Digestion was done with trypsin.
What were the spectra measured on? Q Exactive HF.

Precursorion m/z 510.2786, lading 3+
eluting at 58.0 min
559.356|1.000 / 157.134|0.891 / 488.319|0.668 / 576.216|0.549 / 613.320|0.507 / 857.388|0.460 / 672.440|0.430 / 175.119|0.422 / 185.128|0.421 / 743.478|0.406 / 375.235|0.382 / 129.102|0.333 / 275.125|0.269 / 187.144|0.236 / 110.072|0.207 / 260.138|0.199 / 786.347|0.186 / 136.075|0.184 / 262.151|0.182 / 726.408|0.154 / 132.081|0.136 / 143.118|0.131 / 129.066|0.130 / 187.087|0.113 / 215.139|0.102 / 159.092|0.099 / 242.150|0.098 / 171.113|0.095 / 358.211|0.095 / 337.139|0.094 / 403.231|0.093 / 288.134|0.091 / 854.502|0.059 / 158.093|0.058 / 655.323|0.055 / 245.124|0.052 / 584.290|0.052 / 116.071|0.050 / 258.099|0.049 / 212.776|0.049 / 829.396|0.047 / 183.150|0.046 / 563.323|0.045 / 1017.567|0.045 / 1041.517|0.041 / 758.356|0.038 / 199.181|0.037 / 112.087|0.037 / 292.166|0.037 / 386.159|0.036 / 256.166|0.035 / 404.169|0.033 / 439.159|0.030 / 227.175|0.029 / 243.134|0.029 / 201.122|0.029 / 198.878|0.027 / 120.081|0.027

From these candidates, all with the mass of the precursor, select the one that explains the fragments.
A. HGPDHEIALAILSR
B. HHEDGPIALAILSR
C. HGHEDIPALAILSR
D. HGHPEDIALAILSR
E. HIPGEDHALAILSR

Option B: HHEDGPIALAILSR. The b and y ion matches total 11 for A, 14 for B, 11 for C, 11 for D and 10 for E.

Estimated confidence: high
Peak assignments: y1 at 175.12; y2 at 262.15; y3 at 375.24; y4 at 488.32; y5 at 559.36; y6 at 672.44; y7 at 743.48; b2 at 275.13; b3 at 404.17; b5 at 576.22; b6^2 at 337.14; b7 at 786.35; b8 at 857.39; b10 at 1041.52; y1-17 at 158.09; y2-17 at 245.12; y3-17 at 358.21; b3-18 at 386.16; a7 at 758.36; a8 at 829.40; int. IL-28 at 199.18; int. LS at 201.12; int. IL at 227.18; int. ALA at 256.17; int. HEDG at 439.16; Imm-H at 110.07; Imm-R-17 at 112.09
Likely co-fragmented peptide: ALGLGTYKLPFGHR [z=3] - b2 at 185.13; b3 at 242.15; y5 at 613.32; y6 at 726.41; y7 at 854.50; y8 at 1017.57